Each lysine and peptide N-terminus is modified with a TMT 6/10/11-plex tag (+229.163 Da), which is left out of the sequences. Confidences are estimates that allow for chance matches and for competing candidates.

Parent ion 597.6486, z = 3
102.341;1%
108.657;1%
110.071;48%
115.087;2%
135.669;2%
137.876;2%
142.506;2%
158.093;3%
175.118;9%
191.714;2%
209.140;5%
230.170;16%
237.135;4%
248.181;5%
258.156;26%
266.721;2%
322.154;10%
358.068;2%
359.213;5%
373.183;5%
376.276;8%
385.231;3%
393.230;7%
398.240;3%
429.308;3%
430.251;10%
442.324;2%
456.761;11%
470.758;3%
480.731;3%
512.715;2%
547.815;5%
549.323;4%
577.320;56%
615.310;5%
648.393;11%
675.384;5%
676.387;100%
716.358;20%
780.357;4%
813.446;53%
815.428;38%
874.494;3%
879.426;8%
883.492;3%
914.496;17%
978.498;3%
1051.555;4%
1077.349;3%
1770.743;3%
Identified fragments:
175.118 y1
322.154 y2
780.357 y6
879.426 y7
978.498 y8
359.213 b1
430.251 b2
577.320 b3
676.387 b4
813.446 b5
456.761 b6++
158.093 y1-NH3
258.156 y2-CH4SO
373.183 y3-CH4SO
615.310 y5-CH4SO
716.358 y6-CH4SO
815.428 y7-CH4SO
914.496 y8-CH4SO
1051.555 y9-CH4SO
547.815 b8-H2O++
549.323 a3
648.393 a4
209.140 internal VH-CO
237.135 internal VH
110.071 H immonium
230.170 tag ion
Putative peptide: EAFVHVVTLEDM[Oxidation]R (secure)
Elemental formula: C76[13C]4H128N19[15N]O24S
Calculated mass: 1789.9236 Da
Explained intensity: 87%
Bonds covered: 9 of 12
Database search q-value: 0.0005
Protein's organism: Canis lupus
Order not fixed by the main ion series: T8-D11

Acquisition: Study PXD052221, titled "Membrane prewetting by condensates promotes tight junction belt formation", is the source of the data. The sample was prepared from Canis lupus familiaris. Recorded for this sample: strain: MDCK-II. Proteins were cut into peptides with trypsin. Spectra from Orbitrap Fusion Lumos.